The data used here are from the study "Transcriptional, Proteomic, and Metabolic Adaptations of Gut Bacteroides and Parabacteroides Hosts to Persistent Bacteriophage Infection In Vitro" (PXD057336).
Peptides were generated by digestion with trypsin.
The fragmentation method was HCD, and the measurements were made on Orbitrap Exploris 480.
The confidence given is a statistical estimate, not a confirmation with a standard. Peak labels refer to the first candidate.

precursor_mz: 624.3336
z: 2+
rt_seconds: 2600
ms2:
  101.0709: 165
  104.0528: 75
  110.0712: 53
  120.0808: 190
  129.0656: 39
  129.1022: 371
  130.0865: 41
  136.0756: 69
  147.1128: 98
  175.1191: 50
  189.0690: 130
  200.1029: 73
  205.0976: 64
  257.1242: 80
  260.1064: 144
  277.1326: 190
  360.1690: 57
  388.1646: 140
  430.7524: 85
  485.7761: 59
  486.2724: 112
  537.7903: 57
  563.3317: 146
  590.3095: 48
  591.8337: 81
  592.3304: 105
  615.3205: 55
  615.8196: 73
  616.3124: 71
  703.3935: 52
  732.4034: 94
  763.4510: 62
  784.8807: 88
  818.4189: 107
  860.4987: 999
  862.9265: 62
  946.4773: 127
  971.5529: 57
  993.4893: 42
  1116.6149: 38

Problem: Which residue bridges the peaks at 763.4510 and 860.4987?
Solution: Subtraction gives 97.0477, which matches the residue mass of proline (P) (97.0528).

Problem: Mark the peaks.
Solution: y1 at 147.1128; y4 at 563.3317; y6 at 763.4510; y7 at 860.4987; y7²⁺ at 430.7524; y10 at 1116.6149; b2 at 189.0690; b3 at 260.1064; b4 at 388.1646; y1-H2O at 129.1022; y1-NH3 at 130.0865; y8-H2O²⁺ at 485.7761; y8-NH3²⁺ at 486.2724; a4 at 360.1690; parent-H2O²⁺ at 615.3205; parent-NH3²⁺ at 615.8196; int(GA) at 129.0656; int(AQ) at 200.1029; int(GAQ) at 257.1242; imm(Q) at 101.0709; imm(M) at 104.0528; imm(Y) at 136.0756

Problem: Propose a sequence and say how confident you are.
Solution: MGAQPSLPYRK - 99%

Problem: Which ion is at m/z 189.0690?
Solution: For m/z 189.0690, the assignment is b2: the first 2 residues (MG), charge 1+.

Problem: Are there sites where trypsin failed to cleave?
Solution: 1 skipped, after R10.